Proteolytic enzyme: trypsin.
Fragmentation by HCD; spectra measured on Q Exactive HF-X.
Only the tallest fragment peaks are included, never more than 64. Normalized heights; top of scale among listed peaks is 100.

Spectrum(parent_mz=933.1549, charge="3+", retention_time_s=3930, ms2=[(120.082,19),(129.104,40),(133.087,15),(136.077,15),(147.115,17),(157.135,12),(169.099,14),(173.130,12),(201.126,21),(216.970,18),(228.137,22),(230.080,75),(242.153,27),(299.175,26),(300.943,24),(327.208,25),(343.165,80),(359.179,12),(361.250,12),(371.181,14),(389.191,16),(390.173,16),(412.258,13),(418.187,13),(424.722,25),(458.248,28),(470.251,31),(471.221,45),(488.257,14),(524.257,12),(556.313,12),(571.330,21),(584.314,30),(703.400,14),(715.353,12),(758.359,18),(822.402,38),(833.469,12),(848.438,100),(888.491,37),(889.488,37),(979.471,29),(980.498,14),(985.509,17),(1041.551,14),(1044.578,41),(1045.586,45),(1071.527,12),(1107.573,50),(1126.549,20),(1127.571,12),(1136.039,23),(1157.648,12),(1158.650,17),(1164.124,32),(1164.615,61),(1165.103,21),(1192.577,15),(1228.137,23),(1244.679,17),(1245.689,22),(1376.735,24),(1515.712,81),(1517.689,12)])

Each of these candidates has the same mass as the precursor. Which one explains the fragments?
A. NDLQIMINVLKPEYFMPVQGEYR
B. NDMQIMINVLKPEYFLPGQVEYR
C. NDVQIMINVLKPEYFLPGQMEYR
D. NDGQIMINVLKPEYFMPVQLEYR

A = NDLQIMINVLKPEYFMPVQGEYR. Totals of matched b and y ions: 17 for A, 3 for B, 1 for C and 1 for D.

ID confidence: firm
Peak labels: y7 at 848.438, y12 at 1515.712, b3 at 343.165, b2 at 230.080, y19++ isotope at 1164.615, y18++ at 1107.573, b4 at 471.221, y13++ at 822.402, y19++ at 1164.124, b5 at 584.314, y8 at 979.471, MINV internal at 458.248, LQ internal at 242.153, INV internal at 327.208, y7++ at 424.722, y20++ at 1228.137, IN internal at 228.137, y9 at 1126.549, imm F at 120.082, y12++ at 758.359, y16++ at 985.509, PEY internal at 390.173, imm Y at 136.077, b9 at 1041.551, MIN internal at 359.179, y4 at 524.257, a5 at 556.313, b6 at 715.353